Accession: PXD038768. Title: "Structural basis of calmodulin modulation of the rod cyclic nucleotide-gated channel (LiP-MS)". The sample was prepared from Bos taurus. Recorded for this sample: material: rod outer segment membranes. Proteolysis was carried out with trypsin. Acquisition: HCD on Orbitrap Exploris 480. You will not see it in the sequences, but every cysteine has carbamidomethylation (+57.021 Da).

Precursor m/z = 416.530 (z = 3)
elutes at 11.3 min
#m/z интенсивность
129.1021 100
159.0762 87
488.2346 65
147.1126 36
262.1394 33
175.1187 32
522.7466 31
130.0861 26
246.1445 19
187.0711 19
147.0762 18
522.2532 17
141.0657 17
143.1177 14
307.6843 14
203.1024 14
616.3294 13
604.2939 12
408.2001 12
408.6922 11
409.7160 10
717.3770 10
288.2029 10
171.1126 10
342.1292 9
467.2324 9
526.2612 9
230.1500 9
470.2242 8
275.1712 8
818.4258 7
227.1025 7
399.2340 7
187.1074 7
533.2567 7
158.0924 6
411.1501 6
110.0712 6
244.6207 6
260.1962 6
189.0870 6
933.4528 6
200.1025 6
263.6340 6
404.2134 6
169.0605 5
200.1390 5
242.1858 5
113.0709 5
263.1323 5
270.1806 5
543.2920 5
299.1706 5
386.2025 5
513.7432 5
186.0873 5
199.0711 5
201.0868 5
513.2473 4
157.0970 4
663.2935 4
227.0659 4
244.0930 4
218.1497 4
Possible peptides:
* DAQDTTKPEDK, probability 0.99
Modified residues: none | Calculated mass: 1246.5677 Da | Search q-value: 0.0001 | Precursor neutral mass: 1246.568 Da | Residues whose order the peaks leave open: D1-A2, P8-E9
Annotated peaks:
129.10  y1-H2O
130.09  y1-NH3
147.11  y1
159.08  a2
169.06  b2-H2O
187.07  b2
200.10  int(AQ)
203.10  int(TT)
227.10  int(PE)
230.15  int(TK)
244.09  int(QD)
244.62  y4++
262.14  y2
342.13  int(PED)
409.72  y7++
467.23  y8++
470.22  y4-H2O
488.23  y4
522.25  y9-H2O++
522.75  y9-NH3++
616.33  y5
717.38  y6
818.43  y7
933.45  y8